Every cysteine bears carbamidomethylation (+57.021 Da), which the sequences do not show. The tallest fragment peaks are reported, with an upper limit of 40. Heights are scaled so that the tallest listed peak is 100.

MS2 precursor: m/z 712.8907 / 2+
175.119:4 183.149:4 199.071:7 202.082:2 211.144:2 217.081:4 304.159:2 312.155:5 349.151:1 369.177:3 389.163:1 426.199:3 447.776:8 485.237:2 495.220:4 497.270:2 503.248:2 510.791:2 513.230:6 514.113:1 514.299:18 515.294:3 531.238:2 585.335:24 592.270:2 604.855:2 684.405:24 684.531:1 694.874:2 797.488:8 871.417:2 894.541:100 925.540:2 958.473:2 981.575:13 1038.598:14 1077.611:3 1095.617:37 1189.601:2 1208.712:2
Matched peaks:
| m/z | ion |
|---|---|
| 175.119 | y1 |
| 183.149 | int(PI-28) |
| 199.071 | b2-18 |
| 202.082 | int(GGS) |
| 211.144 | int(PI) |
| 217.081 | b2 |
| 304.159 | y2 |
| 312.155 | b3-18 |
| 369.177 | b4-18 |
| 426.199 | b5-18 |
| 447.776 | y8^2 |
| 497.270 | y4-17 |
| 503.248 | a6 |
| 510.791 | y10-18^2 |
| 513.230 | b6-18 |
| 514.299 | y4 |
| 531.238 | b6 |
| 585.335 | y5 |
| 604.855 | y12^2 |
| 684.405 | y6 |
| 797.488 | y7 |
| 894.541 | y8 |
| 981.575 | y9 |
| 1038.598 | y10 |
| 1077.611 | y11-18 |
| 1095.617 | y11 |
Proposed peptide: ESLGGSPIVAPLER
Conf.: high, 99%
Lower-ranked matches: nothing close
PTMs: none
Chemical formula: C62H105N17O21
Theoretical neutral mass: 1423.7671 Da
Precursor error: -0.2 ppm
Intensity explained: 92%
Backbone bonds with an ion: 11 of 13
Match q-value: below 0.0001
Protein match: DNA integrity scanning protein DisA (disA, A0A0D8FUP1)

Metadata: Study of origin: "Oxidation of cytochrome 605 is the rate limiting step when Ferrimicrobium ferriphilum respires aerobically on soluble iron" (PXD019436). The sample was obtained from Ferrimicrobium acidiphilum DSM 19497. Conditions of this sample: strain: DSM 19497; material: cells. The enzyme used for digestion was trypsin. Note that the data were acquired on Orbitrap Fusion with HCD fragmentation.